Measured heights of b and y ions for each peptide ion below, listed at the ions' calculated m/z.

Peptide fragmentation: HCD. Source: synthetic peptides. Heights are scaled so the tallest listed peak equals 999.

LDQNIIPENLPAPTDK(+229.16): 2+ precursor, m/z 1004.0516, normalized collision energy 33
-----
229.1183;30 [b2]
357.1768;100 [b3]
376.2757;529 [y1]
471.2198;460 [b4]
491.3027;60 [y2]
584.3038;390 [b5]
655.8613;40 [y10++]
689.4031;689 [y4]
697.3879;70 [b6]
712.4033;20 [y11++]
760.4402;60 [y5]
794.4407;10 [b7]
857.4930;999 [y6]
970.5771;100 [y7]
1084.6200;60 [y8]
1213.6626;20 [y9]
1310.7153;450 [y10]
1423.7994;30 [y11]
-----

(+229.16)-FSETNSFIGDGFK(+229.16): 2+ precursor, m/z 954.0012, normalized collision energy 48
-----
376.2757;729 [y1]
377.2386;959 [b1]
464.2707;629 [b2]
523.3442;160 [y2]
580.3656;999 [y3]
593.3132;719 [b3]
694.3609;260 [b4]
695.3926;150 [y4]
752.4140;90 [y5]
808.4039;470 [b5]
895.4359;230 [b6]
1042.5043;60 [b7]
-----

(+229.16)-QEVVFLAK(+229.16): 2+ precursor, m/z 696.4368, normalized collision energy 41
-----
358.2288;460 [b1]
376.2757;460 [y1]
447.3128;450 [y2]
487.2714;999 [b2]
560.3969;300 [y3]
586.3398;729 [b3]
685.4082;629 [b4]
707.4653;380 [y4]
806.5338;220 [y5]
832.4766;400 [b5]
905.6022;110 [y6]
945.5607;180 [b6]
1016.5978;70 [b7]
1034.6448;90 [y7]
-----

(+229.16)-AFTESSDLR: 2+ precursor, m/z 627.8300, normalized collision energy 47
-----
175.1190;529 [y1]
288.2030;999 [y2]
301.2073;280 [b1]
403.2299;10 [y3]
448.2757;130 [b2]
549.3234;70 [b3]
577.2940;30 [y5]
678.3660;70 [b4]
765.3980;30 [b5]
967.4570;30 [b7]
-----

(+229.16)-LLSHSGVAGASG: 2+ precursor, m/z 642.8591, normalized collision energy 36
-----
163.0713;100 [y2]
234.1084;30 [y3]
343.2543;60 [b1]
362.1670;30 [y5]
412.7450;999 [b6++]
456.3383;70 [b2]
462.2792;569 [b7++]
497.7978;350 [b8++]
526.3085;579 [b9++]
543.3704;220 [b3]
561.8271;120 [b10++]
605.3431;50 [b11++]
680.4293;130 [b4]
767.4613;50 [b5]
824.4828;100 [b6]
923.5512;60 [b7]
-----

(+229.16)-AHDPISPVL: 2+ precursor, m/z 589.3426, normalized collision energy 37
-----
132.1019;10 [y1]
231.1703;80 [y2]
301.2073;80 [b1]
325.6766;240 [b4++]
328.2231;210 [y3]
382.2186;50 [b5++]
415.2551;70 [y4]
425.7346;110 [b6++]
438.2662;150 [b2]
474.2610;110 [b7++]
523.7952;10 [b8++]
553.2932;999 [b3]
650.3459;120 [b4]
763.4300;130 [b5]
850.4620;90 [b6]
-----

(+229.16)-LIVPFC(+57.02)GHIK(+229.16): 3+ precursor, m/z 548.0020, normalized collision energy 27
-----
313.7130;480 [y3++]
342.2237;310 [y4++]
343.2543;70 [b1]
376.2757;949 [y1]
422.2390;360 [y5++]
456.3383;90 [b2]
489.3598;689 [y2]
544.2996;440 [y7++]
555.4067;689 [b3]
577.3231;999 [b8++]
626.4187;120 [y3]
633.8652;410 [b9++]
650.3759;100 [y9++]
683.4402;320 [y4]
799.5280;250 [b5]
843.4708;70 [y5]
959.5586;120 [b6]
1016.5800;320 [b7]
-----

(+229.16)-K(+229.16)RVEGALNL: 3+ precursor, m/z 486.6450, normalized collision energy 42
-----
132.1019;280 [y1]
246.1448;80 [y2]
294.2177;20 [b1++]
372.2682;110 [b2++]
421.8025;30 [b3++]
486.3238;290 [b4++]
514.8345;559 [b5++]
550.3530;999 [b6++]
606.8951;260 [b7++]
663.9165;200 [b8++]
1028.6617;50 [b5]
1099.6989;40 [b6]
-----